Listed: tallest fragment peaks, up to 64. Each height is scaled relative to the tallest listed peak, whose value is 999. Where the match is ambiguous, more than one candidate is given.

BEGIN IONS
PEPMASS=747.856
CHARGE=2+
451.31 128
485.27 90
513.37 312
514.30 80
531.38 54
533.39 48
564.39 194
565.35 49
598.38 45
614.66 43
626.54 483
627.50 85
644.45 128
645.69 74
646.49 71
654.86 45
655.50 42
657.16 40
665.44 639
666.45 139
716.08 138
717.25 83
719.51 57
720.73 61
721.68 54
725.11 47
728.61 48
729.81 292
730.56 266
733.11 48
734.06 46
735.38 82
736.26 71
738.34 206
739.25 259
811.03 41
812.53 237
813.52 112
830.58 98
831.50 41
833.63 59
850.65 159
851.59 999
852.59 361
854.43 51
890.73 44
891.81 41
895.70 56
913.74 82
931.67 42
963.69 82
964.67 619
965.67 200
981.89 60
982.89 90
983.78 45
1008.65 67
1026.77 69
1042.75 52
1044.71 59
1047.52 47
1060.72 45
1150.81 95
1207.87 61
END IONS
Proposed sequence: EGTGWLWTLM(ox)ER
Conf.: high, 99%
Modifications: oxidation on M10
Molecular formula: C67H99N17O20S
Monoisotopic mass: 1493.6973 Da
Intensity explained: 58%
Cleavages seen: 7 of 11
Residues whose order the peaks leave open: E1-T3, M10-R12
Peak assignments:
y3	451.31
b5-H2O	513.37
b5-H2O isotope	514.30
b5	531.38
y4	564.39
y4 isotope	565.35
b6	644.45
y5	665.44
y5 isotope	666.45
p-H2O++	739.25
b7-H2O	812.53
b7-H2O isotope	813.52
b7	830.58
b7 isotope	831.50
y6-H2O	833.63
y6	851.59
y6 isotope	852.59
b8	931.67
y7	964.67
y7 isotope	965.67
b9	1044.71
y8	1150.81
y9	1207.87

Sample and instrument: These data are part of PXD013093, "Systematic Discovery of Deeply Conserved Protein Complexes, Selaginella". The origin of the sample is Selaginella moellendorffii. The sample: run type: fraction series; material: green tissue; extract: native protein extract, size exclusion chromatography; fraction: SEC fraction 05. The proteins had been digested by trypsin. Recorded on Orbitrap Fusion Lumos. MS2 resolution: low (0.5 m/z tolerance).